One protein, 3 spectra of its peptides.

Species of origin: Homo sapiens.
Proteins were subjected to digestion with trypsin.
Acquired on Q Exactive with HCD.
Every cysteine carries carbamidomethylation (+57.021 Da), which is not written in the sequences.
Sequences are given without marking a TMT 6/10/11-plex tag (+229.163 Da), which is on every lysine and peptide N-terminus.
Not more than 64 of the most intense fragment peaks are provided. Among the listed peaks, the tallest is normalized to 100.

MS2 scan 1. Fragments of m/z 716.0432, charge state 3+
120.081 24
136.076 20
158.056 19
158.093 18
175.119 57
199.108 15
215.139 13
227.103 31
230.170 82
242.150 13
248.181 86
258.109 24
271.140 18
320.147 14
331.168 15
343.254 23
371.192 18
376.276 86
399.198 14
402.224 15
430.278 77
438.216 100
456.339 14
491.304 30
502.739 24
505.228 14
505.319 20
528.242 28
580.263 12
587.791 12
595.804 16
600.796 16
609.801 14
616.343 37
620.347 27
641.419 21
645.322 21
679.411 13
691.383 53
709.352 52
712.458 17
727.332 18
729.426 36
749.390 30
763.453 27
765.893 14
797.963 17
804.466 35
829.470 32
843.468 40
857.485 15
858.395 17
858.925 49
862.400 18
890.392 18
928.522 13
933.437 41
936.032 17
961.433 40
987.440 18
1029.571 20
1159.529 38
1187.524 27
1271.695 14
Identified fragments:
175.119	y1 +R
430.278	y4 +LAA
616.343	y6 +AD
729.426	y7 +L
857.485	y8 +Q
928.522	y9 +A
1029.571	y10 +T
1271.695	y12 +Q(deam)L
505.228	b2 +CD
331.168	b3(2+) +R
438.216	b5(2+) +VD
502.739	b6(2+) +Q(deam)
609.801	b8(2+) +LT
645.322	b9(2+) +A
709.352	b10(2+) +Q
765.893	b11(2+) +L
858.925	b13(2+) +AD
158.093	y1-17
858.395	b5-17
987.440	b6-17
600.796	b8-18(2+)
371.192	int ADLA
230.170	tag ion
ID: CDRVDQ(deam)LTAQLADLAAR (confidence 0.99)

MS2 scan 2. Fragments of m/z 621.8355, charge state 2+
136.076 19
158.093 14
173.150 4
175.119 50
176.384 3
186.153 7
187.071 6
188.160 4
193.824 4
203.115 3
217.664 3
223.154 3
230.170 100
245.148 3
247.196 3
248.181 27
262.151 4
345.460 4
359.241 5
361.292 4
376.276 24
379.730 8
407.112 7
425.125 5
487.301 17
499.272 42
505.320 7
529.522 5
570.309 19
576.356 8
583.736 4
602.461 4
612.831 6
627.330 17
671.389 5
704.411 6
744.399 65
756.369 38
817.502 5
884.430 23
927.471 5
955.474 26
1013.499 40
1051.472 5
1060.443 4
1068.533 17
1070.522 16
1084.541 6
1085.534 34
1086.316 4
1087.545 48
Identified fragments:
175.119	y1 +R
359.241	y3 +AI
487.301	y4 +Q
744.399	y7 +AGE
499.272	b3 +PGD
570.309	b4 +A
627.330	b5 +G
756.369	b6 +E
884.430	b7 +Q
955.474	b8 +A
158.093	y1-17
927.471	a8
612.831	precursor-18(2+)
187.071	int DA
230.170	tag ion
ID: PGDAGEQAIR (confidence 0.99)

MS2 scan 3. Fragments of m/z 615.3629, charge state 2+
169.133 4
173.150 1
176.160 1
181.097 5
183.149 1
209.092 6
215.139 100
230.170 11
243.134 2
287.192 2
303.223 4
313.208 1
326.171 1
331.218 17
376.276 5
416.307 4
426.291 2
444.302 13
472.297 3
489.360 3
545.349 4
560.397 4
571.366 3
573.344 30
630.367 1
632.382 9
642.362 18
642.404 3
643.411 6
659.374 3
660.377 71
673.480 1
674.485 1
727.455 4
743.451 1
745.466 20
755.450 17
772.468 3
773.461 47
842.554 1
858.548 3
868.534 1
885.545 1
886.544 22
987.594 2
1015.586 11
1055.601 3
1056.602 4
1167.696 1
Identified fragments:
215.139	y2 +PV
331.218	b1 +T
444.302	b2 +I
573.344	b3 +E
660.377	b4 +S
773.461	b5 +I
886.544	b6 +L
1015.586	b7 +E
326.171	y3-18
426.291	b2-18
642.362	b4-18
755.450	b5-18
868.534	b6-18
303.223	a1
416.307	a2
545.349	a3
632.382	a4
745.466	a5
858.548	a6
987.594	a7
243.134	int IE
230.170	tag ion
ID: TIESILEPV (confidence 0.99)

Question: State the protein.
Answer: Vinculin (VCL, P18206).

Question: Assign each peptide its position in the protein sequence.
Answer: TIESILEPV (8-16), PGDAGEQAIR (291-300), CDRVDQLTAQLADLAAR (545-561).

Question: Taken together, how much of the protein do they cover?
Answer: 36 of 1134 amino acid residues (3%).